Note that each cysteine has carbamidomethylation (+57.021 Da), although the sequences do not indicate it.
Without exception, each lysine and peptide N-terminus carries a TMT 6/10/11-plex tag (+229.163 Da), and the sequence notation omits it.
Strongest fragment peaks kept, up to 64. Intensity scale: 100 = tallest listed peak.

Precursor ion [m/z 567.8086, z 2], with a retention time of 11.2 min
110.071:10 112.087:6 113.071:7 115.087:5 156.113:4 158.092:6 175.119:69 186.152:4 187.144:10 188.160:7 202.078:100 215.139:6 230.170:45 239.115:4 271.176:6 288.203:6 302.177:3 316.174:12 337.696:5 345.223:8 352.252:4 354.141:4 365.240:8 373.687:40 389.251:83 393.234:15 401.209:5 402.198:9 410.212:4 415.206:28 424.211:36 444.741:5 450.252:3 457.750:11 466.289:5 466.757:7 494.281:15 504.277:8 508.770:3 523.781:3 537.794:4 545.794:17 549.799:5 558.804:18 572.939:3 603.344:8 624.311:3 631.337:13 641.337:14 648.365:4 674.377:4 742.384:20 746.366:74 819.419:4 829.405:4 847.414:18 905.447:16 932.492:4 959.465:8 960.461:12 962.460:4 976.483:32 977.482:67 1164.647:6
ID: YTHDTIR
Conf.: 0.99
Also possible: n/a
Modifications: only the fixed ones
Formula: C47[13C]4H80N13[15N]O15
Precursor mass error: -0.5 ppm
Explained intensity: 60%
Backbone bonds with an ion: 6 of 6
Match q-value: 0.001
Observed mass: 1133.603 Da
Residues whose order the peaks leave open: none
Fragment ions: y1 = 175.119, y2 = 288.203, y3 = 389.251, y4 = 504.277, y5 = 641.337, y6 = 742.384, b1 = 393.234, b2 = 494.281, b3 = 631.337, b4 = 746.366, b4++ = 373.687, b5 = 847.414, b5++ = 424.211, y1-NH3 = 158.092, y2-NH3 = 271.176, y5-NH3 = 624.311, b5-H2O = 829.405, b5-H2O++ = 415.206, a1 = 365.240, a2 = 466.289, a3 = 603.344, a5 = 819.419, prec-H2O++ = 558.804, internal-TI-CO = 187.144, internal-TI = 215.139, internal-TH = 239.115, internal-THD = 354.141, Imm-H = 110.071, Imm-R-NH3 = 112.087, intact tag = 230.170

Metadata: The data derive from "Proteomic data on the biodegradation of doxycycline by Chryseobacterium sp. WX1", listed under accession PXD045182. Sampled organism(s): Chryseobacterium sp. P567. Cells lysed in 8 M urea/1% SDS with sonication, BCA quantified, reduced, alkylated, digested; peptides TMT-labelled, pooled, fractionated by high-pH C18 UPLC; fractions analysed on Orbitrap Exploris 480. Sample conditions: strain: WX1; material: cells; time: 24 h; medium: doxycycline degradation medium. Digestion: trypsin. Acquisition details: instrument Orbitrap Exploris 480, fragmentation HCD.